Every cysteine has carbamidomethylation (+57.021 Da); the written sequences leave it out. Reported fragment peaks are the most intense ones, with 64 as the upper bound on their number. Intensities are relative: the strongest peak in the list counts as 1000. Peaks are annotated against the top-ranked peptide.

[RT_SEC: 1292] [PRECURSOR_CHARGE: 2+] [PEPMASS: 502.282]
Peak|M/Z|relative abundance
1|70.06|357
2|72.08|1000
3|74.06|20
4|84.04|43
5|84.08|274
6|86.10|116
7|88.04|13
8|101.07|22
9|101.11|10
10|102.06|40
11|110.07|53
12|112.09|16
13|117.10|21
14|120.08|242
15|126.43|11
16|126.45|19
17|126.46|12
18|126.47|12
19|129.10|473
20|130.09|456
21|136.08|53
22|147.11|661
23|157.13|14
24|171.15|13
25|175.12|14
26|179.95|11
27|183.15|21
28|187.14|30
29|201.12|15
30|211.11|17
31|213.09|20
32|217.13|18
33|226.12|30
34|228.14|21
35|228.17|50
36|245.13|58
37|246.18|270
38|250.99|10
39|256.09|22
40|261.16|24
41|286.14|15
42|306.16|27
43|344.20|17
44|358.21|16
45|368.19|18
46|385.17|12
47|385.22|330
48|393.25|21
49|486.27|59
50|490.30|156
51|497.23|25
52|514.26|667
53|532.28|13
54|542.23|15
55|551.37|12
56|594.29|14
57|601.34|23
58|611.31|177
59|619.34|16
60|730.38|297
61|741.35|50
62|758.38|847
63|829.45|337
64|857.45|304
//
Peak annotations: y1 = 147.11 | y2 = 246.18 | y3 = 393.25 | y4 = 490.30 | y5 = 619.34 | b3 = 385.22 | b4 = 514.26 | b5 = 611.31 | b5^2 = 306.16 | b6 = 758.38 | b7 = 857.45 | y1-H2O = 129.10 | y1-NH3 = 130.09 | y2-H2O = 228.17 | y5-H2O = 601.34 | b3-NH3 = 368.19 | b4-NH3 = 497.23 | b5-NH3 = 594.29 | b6-NH3 = 741.35 | a4 = 486.27 | a6 = 730.38 | a7 = 829.45 | internal-PF-CO = 217.13 | internal-PF = 245.13 | internal-PFV = 344.20 | immonium P = 70.06 | immonium V = 72.08 | immonium E-H2O = 84.04 | immonium K-NH3 = 84.08 | immonium L/I = 86.10 | immonium D = 88.04 | immonium K = 101.11 | immonium E = 102.06 | immonium R-NH3 = 112.09 | immonium F = 120.08
Best candidate: RIDEPFVK
Match confidence: 0.99
Mods: none
Chemical formula: C46H74N12O13
Theoretical neutral mass: 1002.5498 Da
Backbone bonds with an ion: 5 of 7
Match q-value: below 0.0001
Species: Sordaria macrospora
Observed mass: 1002.549 Da
Order taken from the database: R1-D3

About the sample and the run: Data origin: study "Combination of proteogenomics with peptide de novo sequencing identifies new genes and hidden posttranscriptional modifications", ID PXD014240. Organism: Sordaria macrospora. The sample: strain: R19027 (wild type); genotype: wild type; genome: PRJNA391581; material: mycelium; time: 7 days; medium: BMM liquid medium; method: trypsin digestion, pH 8. Protein digestion was performed with trypsin.